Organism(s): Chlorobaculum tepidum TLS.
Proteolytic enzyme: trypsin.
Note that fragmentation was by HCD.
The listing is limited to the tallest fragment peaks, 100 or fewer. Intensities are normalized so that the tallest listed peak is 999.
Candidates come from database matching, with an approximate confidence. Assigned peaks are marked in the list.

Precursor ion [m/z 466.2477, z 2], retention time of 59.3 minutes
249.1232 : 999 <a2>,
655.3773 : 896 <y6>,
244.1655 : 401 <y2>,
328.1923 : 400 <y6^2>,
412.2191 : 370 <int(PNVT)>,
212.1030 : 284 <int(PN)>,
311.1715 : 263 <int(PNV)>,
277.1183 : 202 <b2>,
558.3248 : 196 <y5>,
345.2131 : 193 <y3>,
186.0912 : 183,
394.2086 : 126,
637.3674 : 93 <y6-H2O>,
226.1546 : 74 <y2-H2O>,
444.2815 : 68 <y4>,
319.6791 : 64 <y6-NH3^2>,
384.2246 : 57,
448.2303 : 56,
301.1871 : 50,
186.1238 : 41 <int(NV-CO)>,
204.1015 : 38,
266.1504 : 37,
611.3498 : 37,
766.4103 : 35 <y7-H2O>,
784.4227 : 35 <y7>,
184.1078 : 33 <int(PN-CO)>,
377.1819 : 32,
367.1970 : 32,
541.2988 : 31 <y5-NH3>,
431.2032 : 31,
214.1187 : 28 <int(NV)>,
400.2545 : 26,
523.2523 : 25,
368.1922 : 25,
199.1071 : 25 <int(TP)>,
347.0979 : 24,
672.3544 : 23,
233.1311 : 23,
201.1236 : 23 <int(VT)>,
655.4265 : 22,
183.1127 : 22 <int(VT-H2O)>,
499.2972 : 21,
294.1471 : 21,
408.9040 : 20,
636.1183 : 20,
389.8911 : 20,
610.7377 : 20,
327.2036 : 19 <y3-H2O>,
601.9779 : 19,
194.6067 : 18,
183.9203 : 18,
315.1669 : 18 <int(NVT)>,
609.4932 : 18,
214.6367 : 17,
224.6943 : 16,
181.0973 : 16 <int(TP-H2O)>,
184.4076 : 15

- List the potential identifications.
  1. FEPNVTPK (secure, 99%)

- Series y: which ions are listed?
  y2, y3, y4, y5, y6 and y7.

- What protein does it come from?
  ABC-type export system, membrane fusion protein (CT0553, Q8KEX9), residues 259 to 266.

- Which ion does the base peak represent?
  That peak, m/z 249.1232, is a2: the first 2 residues (FE), charge 1+, minus CO.